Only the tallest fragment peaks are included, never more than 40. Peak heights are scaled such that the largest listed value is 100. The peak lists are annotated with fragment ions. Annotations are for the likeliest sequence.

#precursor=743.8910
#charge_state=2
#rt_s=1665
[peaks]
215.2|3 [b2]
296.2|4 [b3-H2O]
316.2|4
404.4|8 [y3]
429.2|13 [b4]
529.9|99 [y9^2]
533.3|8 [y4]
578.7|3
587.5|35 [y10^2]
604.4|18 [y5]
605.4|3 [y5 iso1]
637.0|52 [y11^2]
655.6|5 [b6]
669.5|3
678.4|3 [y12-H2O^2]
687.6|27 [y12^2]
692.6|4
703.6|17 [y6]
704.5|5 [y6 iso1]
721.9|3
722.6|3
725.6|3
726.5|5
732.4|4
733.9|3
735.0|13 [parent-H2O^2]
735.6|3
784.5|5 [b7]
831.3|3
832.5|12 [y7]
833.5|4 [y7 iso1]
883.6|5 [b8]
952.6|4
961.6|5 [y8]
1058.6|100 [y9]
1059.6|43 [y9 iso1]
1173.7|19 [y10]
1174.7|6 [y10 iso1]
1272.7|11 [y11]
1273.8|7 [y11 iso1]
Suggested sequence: ITVDPEEVAEKTR
Probability correct: 0.99
PTMs: none
Calculated monoisotopic mass: 1485.7675 Da
Explained intensity: 92%
Species: Bacillus subtilis
Precursor neutral mass: 1485.767 Da
Order not fixed by the main ion series: K11-R13

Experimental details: Biological source: Bacillus subtilis subsp. subtilis str. 168. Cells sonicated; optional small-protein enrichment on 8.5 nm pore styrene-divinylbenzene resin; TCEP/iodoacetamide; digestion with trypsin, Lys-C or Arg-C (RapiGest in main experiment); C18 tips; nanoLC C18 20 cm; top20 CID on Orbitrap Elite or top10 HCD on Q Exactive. Sample details: strain: 168 trp+; material: cells (intracellular proteins); extract: Arg-C digest; method: LTQ Orbitrap Elite, CID. Proteins were digested with trypsin. Note that fragmentation was by CID. MS2 resolution: low (0.5 m/z tolerance).